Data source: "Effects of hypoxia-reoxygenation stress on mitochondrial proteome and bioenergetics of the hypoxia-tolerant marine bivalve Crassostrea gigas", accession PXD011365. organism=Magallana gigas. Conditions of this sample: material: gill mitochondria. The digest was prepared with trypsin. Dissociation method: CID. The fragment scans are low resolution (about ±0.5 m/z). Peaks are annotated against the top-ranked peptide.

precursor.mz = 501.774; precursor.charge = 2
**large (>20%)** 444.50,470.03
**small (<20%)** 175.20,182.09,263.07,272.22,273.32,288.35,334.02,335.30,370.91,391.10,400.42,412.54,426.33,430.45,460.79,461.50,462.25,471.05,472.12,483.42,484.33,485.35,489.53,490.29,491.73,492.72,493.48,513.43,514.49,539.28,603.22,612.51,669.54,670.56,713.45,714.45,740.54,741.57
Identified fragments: 175.20 y1 +R, 272.22 y2 +P, 400.42 y3 +K, 513.43 y4 +L, 612.51 y5 +V, 669.54 y6 +G, 740.54 y7 +A, 370.91 y7(2+), 444.50 y8(2+) +M[Oxidation], 263.07 b2 +DM[Oxidation], 391.10 b4 +AG, 490.29 b5 +V, 603.22 b6 +L, 713.45 b7-H2O, 492.72 prec-H2O(2+), 514.49 y4 M+1, 670.56 y6 M+1, 741.57 y7 M+1
Possible peptides:
  DM[Oxidation]AGVLKPR (secure, 99%)
Mods: oxidation on M2 | Formula: C42H75N13O13S | Theoretical neutral mass: 1001.5328 Da | Explained intensity: 42% | Bonds covered: 8 of 8 | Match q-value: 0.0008 | Neutral mass: 1001.533 Da | Residues whose order the peaks leave open: none